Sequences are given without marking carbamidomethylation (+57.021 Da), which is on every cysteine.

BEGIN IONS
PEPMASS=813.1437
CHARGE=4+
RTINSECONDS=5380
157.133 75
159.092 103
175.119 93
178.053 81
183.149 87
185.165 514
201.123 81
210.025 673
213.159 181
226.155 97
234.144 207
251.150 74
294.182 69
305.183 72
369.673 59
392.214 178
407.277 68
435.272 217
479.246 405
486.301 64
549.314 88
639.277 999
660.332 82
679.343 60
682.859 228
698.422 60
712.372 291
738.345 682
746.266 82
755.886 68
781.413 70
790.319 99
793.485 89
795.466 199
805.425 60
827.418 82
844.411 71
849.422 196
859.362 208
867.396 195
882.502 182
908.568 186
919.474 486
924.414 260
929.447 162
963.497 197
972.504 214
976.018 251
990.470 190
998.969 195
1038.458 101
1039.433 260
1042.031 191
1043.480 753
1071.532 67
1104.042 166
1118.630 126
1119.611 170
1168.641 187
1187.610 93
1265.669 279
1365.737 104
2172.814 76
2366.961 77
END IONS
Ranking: {"AILHNYSEDPITVRVELMEN(+0.98)GEVCSSASK": "more likely than not, 70%", "something else": "less likely, 30%"}
Peak assignments:
234.14  y2
305.18  y3
392.21  y4
479.25  y5
639.28  y6
738.35  y7
369.67  y7^2
867.40  y8
924.41  y9
1039.43  y10
998.97  y18^2
1104.04  y20^2
435.27  b4
549.31  b5
712.37  b6
1043.48  b9
805.43  b14^2
919.47  b16^2
976.02  b17^2
990.47  y18-17^2
157.13  a2
407.28  a4
201.12  internal TV
251.15  internal LH

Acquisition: Taxonomy: Salmo salar. Conditions of this sample: material: blood plasma. For digestion, trypsin was used. Spectra were acquired on Q Exactive.